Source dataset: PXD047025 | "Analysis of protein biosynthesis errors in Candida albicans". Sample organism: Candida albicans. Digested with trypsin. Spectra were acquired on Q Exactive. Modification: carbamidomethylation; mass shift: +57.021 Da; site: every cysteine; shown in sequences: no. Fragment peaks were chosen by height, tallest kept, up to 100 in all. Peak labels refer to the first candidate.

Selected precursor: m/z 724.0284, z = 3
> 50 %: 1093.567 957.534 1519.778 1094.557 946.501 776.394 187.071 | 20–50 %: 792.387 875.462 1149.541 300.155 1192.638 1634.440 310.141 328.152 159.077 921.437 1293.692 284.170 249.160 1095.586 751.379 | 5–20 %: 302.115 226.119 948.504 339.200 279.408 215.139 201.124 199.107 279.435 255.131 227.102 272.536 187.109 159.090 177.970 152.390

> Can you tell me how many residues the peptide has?
A total of 19 residues.

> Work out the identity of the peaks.
284.170 y2+; 776.394 y6+; 875.462 y7+; 946.501 y8+; 1093.567 y9+; 1192.638 y10+; 1293.692 y11+; 1519.778 y13+; 187.071 b2+; 300.155 b3+; 159.077 a2+; 199.107 int(PE-CO); 201.124 int(TV); 227.102 int(PE); 310.141 int(PET-H2O); 328.152 int(PET)

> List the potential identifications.
DALYTSPETVFAVYESLHK (prob. 0.99)

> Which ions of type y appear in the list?
y2, y6, y7, y8, y9, y10, y11 and y13.

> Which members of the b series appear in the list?
b2 and b3.

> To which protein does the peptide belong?
Fructose-bisphosphate aldolase (FBA1, Q9URB4), residues 193 to 211.